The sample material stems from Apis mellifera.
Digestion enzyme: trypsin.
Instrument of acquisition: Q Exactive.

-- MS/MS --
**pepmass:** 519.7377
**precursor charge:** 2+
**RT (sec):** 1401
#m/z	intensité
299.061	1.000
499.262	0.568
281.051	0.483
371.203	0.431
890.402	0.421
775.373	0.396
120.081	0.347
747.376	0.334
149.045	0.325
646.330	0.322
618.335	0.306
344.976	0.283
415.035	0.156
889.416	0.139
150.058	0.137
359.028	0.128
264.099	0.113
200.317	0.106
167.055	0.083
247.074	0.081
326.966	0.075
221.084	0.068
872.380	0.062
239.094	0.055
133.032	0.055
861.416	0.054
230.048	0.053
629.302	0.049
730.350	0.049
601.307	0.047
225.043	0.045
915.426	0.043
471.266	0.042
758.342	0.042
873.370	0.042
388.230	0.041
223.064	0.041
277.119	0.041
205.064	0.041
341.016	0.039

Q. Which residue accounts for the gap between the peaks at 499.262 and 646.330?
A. Spacing 147.068 -> phenylalanine (F), residue mass 147.068.

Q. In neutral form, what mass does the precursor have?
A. Computed: 1037.461 Da. Method: (m/z − 1.00728) × 2.

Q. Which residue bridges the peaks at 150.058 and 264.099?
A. The spacing of 114.041 matches asparagine (N), whose residue mass is 114.043.

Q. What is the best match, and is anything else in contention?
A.
1. RVDQFENM - very strong

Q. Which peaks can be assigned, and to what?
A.
m/z 499.262: b4
m/z 371.203: b3
m/z 775.373: b6
m/z 120.081: immonium F
m/z 747.376: a6
m/z 646.330: b5
m/z 618.335: a5
m/z 889.416: b7
m/z 150.058: y1
m/z 264.099: y2
m/z 247.074: y2-17
m/z 872.380: b7-17
m/z 861.416: a7
m/z 629.302: b5-17
m/z 471.266: a4
m/z 758.342: b6-17